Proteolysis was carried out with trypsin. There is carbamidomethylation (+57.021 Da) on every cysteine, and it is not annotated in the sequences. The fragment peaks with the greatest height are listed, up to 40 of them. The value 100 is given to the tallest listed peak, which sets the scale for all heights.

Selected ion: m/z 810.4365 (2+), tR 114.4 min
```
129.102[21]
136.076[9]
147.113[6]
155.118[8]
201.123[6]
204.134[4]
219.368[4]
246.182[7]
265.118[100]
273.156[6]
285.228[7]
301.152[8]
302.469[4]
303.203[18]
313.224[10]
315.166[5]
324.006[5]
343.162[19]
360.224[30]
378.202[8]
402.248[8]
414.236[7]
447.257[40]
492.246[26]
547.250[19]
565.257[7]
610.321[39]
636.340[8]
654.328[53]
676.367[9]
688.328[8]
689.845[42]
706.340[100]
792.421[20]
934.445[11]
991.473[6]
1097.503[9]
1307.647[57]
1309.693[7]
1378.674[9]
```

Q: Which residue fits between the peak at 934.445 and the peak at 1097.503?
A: The residue matching the gap of 163.058 is tyrosine (Y), residue mass 163.063.

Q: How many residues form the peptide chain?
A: The peptide has 13 residues.

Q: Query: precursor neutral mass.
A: Taking the proton mass 1.00728 off the m/z and then multiplying by 2 gives 1618.858 Da.

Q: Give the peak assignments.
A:
402.248: y3
676.367: y5
934.445: y7
1097.503: y8
1307.647: y10
654.328: y10^2+
1378.674: y11
689.845: y11^2+
313.224: b3
285.228: a3
136.076: immonium Y

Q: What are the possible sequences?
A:
  KIAPLYEEHHQVR (confident)

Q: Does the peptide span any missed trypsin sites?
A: The peptide has 1, after K1.

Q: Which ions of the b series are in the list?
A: b3.